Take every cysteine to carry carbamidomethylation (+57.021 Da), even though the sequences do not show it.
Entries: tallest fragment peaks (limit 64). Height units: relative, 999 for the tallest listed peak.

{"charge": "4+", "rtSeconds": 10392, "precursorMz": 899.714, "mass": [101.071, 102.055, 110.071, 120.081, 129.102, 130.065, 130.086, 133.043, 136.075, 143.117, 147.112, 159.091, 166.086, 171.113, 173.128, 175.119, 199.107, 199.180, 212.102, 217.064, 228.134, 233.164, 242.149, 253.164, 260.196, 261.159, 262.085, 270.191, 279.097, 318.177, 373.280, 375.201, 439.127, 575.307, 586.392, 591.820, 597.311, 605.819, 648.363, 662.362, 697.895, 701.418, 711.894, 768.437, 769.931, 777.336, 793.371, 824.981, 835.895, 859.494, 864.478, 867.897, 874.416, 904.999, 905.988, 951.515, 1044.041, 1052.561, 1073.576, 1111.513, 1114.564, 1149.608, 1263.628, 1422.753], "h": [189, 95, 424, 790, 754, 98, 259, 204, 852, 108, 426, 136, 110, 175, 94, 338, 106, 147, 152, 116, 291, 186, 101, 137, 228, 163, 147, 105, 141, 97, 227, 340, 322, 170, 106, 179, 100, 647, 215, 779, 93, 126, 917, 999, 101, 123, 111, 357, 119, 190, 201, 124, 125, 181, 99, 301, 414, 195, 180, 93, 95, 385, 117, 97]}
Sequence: LRPLSYQNTHLVLICYDVM[Oxidation]NPTSYDNVLIK
Match confidence: 99%
Elemental formula: C161H255N41O48S2
Monoisotopic mass: 3594.8215 Da
Share of listed intensity explained: 71%
Backbone bonds with an ion: 18 of 29
From protein: Rho-related GTP-binding protein RhoF (RHOF, Q9HBH0)
Residues: 83-112
Taxon: Homo sapiens
Peak identities:
ion	m/z
y1	147.112
y2	260.196
y3	373.280
y5	586.392
y6	701.418
y7	864.478
y8	951.515
y9	1052.561
y10	1149.608
y10²⁺	575.307
b2	270.191
b9	1073.576
b10²⁺	605.819
b11²⁺	662.362
b12²⁺	711.894
b13²⁺	768.437
b14²⁺	824.981
b15²⁺	904.999
b17²⁺	1044.041
y1-H2O	129.102
y1-NH3	130.086
b2-NH3	253.164
b3-H2O²⁺	175.119
b10-NH3²⁺	597.311
b21-H2O²⁺	1263.628
int PT-CO	171.113
int PT	199.107
int NP	212.102
int M[Oxidation]N	262.085
int YD	279.097
int CYD	439.127
immonium Q	101.071
immonium H	110.071
immonium C(cam)	133.043
immonium Y	136.075

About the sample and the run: Organism of origin: Homo sapiens. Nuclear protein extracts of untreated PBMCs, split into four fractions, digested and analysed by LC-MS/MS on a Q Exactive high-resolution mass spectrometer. Recorded for this sample: material: peripheral blood mononuclear cells; treatment: untreated control; extract: nuclear proteins; method: Q Exactive LC-MS/MS. The peptides result from digestion with trypsin. These are HCD spectra.